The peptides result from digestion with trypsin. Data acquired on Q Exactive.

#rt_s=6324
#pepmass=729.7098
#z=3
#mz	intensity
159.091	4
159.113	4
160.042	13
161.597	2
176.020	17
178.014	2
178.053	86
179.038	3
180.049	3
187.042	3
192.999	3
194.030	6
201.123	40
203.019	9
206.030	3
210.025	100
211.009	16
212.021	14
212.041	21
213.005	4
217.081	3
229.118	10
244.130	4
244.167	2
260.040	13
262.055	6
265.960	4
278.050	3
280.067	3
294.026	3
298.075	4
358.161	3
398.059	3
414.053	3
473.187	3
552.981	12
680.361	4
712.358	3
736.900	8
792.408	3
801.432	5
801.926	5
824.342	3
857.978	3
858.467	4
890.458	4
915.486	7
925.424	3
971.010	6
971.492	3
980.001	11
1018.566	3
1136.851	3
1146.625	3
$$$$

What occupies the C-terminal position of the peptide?
Lysine (K)

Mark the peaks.
890.458 y8 | 1018.566 y9 +K | 1146.625 y10 +Q | 680.361 y12^2 +NV | 736.900 y13^2 +L | 801.432 y14^2 +E | 857.978 y15^2 +L | 915.486 y16^2 +D | 980.001 y17^2 +E | 229.118 b2 +DI | 358.161 b3 +E | 473.187 b4 +D | 792.408 y14-H2O^2 | 971.010 y17-H2O^2 | 971.492 y17-NH3^2 | 925.424 b8-NH3 | 201.123 a2

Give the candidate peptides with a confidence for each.
* DIEDLELNVQKAEQDKATK, probability 99%

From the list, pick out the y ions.
y8, y9, y10, y12, y13, y14, y15, y16 and y17.

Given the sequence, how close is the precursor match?
Since the calculated m/z is 729.7095, the error works out to +0.4 ppm.

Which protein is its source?
Myosin heavy chain, muscle (Mhc, P05661), residues 952 to 970; the same sequence is also encoded elsewhere (other genes: 2).